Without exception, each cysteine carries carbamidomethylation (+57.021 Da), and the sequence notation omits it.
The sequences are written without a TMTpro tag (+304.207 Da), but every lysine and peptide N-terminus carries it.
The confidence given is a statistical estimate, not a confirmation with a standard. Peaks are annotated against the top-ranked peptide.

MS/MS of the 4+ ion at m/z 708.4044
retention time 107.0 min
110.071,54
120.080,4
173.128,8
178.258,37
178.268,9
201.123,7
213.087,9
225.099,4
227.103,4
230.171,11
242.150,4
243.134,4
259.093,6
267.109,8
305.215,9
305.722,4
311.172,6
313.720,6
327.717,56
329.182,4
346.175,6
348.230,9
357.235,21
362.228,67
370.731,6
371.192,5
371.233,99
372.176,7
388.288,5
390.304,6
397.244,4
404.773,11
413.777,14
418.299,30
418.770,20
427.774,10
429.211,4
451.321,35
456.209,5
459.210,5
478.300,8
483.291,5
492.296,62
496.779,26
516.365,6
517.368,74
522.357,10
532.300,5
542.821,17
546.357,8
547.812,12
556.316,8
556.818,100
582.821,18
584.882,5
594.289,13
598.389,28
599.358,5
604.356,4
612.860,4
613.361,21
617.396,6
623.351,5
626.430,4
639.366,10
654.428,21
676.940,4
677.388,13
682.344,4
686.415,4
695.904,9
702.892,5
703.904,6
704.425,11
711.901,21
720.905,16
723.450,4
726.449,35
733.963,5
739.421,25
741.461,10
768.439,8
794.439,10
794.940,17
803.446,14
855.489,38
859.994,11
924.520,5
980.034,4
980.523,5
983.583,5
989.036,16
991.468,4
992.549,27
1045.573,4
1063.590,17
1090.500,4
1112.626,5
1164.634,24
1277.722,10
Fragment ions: {"y1": 451.321, "y2": 598.389, "y3": 726.449, "y4": 855.489, "y5": 992.549, "y5 2+": 496.779, "y6": 1063.590, "y6 2+": 532.300, "y7": 1164.634, "y7 2+": 582.821, "y8": 1277.722, "y8 2+": 639.366, "y9 2+": 695.904, "y10 2+": 739.421, "y11 2+": 803.446, "y12 2+": 859.994, "y13 2+": 924.520, "y14 2+": 989.036, "y15 2+": 1045.573, "b1": 418.299, "b2": 517.368, "b3": 654.428, "b3 2+": 327.717, "b4": 741.461, "b4 2+": 371.233, "b5 2+": 427.774, "b6": 983.583, "b6 2+": 492.296, "b7": 1112.626, "b7 2+": 556.818, "b8 2+": 613.361, "b9 2+": 677.388, "b10 2+": 720.905, "y11-H2O 2+": 794.439, "y11-NH3 2+": 794.940, "y14-NH3 2+": 980.523, "b4-H2O": 723.450, "b4-H2O 2+": 362.228, "b5-H2O 2+": 418.770, "b6-H2O 2+": 483.291, "b7-H2O 2+": 547.812, "b8-H2O 2+": 604.356, "b10-H2O 2+": 711.901, "b11-H2O 2+": 768.439, "a1": 390.304, "a3": 626.430, "prec-H2O 4+": 703.904, "int. SI-CO": 173.128, "int. SI": 201.123, "int. HS": 225.099, "int. IQ": 242.150, "int. IE": 243.134, "int. EE": 259.093, "int. HE": 267.109, "int. IQS-H2O": 311.172, "int. IQS": 329.182, "int. EIQ": 371.192, "int. IEE": 372.176, "int. SIEE": 459.210, "imm. H": 110.071, "imm. F": 120.080, "whole tag": 305.215}
Possible peptides:
- IVHSIEEIQSLITAHEQFK: 99%
Mods: only the fixed ones
Chemical formula: C116[13C]14H210N28[15N]4O37
Theoretical neutral mass: 2829.5886 Da
Backbone bonds with an ion: 18 of 18
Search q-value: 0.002
Source protein: Alpha-actinin-2 (Actn2, Q9JI91)
Location: 544-562
Observed mass: 2829.588 Da
Termini: one end was not made by the enzyme

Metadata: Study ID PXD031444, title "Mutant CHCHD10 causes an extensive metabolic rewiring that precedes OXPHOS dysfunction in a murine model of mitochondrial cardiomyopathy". Sample organism: Mus musculus. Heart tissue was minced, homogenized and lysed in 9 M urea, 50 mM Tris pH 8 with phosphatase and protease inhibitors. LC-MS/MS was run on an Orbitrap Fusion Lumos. Conditions of this sample: material: heart. Peptides were produced with trypsin as the protease. The spectra come from Orbitrap Fusion Lumos, and fragmentation was by HCD.